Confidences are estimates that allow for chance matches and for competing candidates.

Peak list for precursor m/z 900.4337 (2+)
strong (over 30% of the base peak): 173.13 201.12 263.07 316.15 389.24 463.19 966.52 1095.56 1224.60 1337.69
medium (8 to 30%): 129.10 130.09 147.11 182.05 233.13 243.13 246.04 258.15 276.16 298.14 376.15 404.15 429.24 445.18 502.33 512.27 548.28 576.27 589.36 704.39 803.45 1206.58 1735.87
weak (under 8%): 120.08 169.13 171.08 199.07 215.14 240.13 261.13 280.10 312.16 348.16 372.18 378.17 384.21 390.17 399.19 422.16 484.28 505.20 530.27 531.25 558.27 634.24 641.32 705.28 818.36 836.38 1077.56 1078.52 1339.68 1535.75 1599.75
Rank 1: SLDM[+15.9949]IEEYVDSILEK
Confidence: 99%
Other possibilities: none close
Mods: oxidation on M4; Elemental formula: C78H126N16O30S; Calculated mass: 1798.8546 Da; Precursor mass error: -1.0 ppm; Share of listed intensity explained: 86%; Protein's organism: Bacillus subtilis; Observed mass: 1798.853 Da; Order not fixed by the main ion series: S1-L2
Peak assignments: 263.07 is internal-DM[+15.9949], 1224.60 is y_10, 316.15 is b_3, 173.13 is a_2, 463.19 is b_4, 1095.56 is y_9, 966.52 is y_8, 389.24 is y_3, 201.12 is b_2, 1337.69 is y_11, 803.45 is y_7, 589.36 is y_5, 376.15 is internal-LDM[+15.9949], 147.11 is y_1, 704.39 is y_6, 276.16 is y_2, 548.28 is a_5, 404.15 is internal-EEY-H2O, 258.15 is y_2-H2O, 233.13 is internal-M[+15.9949]I-CO, 129.10 is y_1-H2O, 512.27 is b_5-CH4SO, 1206.58 is y_10-H2O, 445.18 is b_4-H2O, 130.09 is y_1-NH3, 502.33 is y_4, 576.27 is b_5, 298.14 is b_3-H2O, 243.13 is internal-IE, 505.20 is internal-DM[+15.9949]IE, 261.13 is internal-M[+15.9949]I, 1599.75 is y_13, 641.32 is b_6-CH4SO, 1078.52 is y_9-NH3, 390.17 is internal-M[+15.9949]IE, 372.18 is internal-IEE, 215.14 is internal-IE-CO, 399.19 is b_4-CH4SO, 1535.75 is y_13-CH4SO, 1077.56 is y_9-H2O, 422.16 is internal-EEY, 378.17 is internal-YVD

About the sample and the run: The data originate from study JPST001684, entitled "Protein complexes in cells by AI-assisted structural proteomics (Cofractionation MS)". Organism: Bacillus subtilis subsp. subtilis str. 168. Experimental condition: strain: 168. Proteolysis: trypsin. Note that the instrument was Q Exactive.